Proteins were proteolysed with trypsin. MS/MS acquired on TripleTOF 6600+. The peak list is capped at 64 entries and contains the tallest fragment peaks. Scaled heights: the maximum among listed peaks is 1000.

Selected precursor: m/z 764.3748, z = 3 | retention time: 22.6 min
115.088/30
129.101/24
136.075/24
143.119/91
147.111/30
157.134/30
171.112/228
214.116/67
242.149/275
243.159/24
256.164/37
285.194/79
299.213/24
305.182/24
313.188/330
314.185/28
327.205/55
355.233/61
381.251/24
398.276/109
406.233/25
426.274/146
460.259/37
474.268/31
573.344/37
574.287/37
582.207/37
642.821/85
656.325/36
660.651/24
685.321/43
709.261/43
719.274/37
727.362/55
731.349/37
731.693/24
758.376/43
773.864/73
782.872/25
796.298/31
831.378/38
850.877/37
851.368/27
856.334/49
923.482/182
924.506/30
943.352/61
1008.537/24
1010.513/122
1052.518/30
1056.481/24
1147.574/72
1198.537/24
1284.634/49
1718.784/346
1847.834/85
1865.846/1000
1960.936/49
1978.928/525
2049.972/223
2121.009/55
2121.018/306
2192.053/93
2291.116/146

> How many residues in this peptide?
Its length is 22 residues.

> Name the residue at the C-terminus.
That is lysine (K).

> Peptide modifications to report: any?
No.

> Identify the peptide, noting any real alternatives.
VAAAIFGDFDHHSPVASYTSAK, confident, 99%

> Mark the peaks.
1865.846 is y17, 1978.928 is y18, 1718.784 is y16, 313.188 is b4, 242.149 is b3, 171.112 is b2, 2049.972 is y19, 923.482 is y9, 426.274 is b5, 2291.116 is precursor, 1010.513 is y10, 398.276 is a5, 2192.053 is y21, 143.119 is a2, 642.821 is y12²⁺, 1847.834 is y17-H2O, 285.194 is a4, 773.864 is y14²⁺, 1147.574 is y11, 327.205 is internal-AAAI, 727.362 is y7, 2121.009 is y20, 1960.936 is y18-H2O, 1284.634 is y12, 758.376 is precursor-H2O³⁺, 831.378 is y15²⁺, 256.164 is internal-AAI, 573.344 is b6, 574.287 is y11²⁺, 731.349 is y21³⁺, 850.877 is y16-H2O²⁺, 656.325 is y6, 147.111 is y1, 851.368 is y16-NH3²⁺, 406.233 is y4, 782.872 is b15²⁺, 129.101 is y1-H2O, 136.075 is imm Y, 305.182 is y3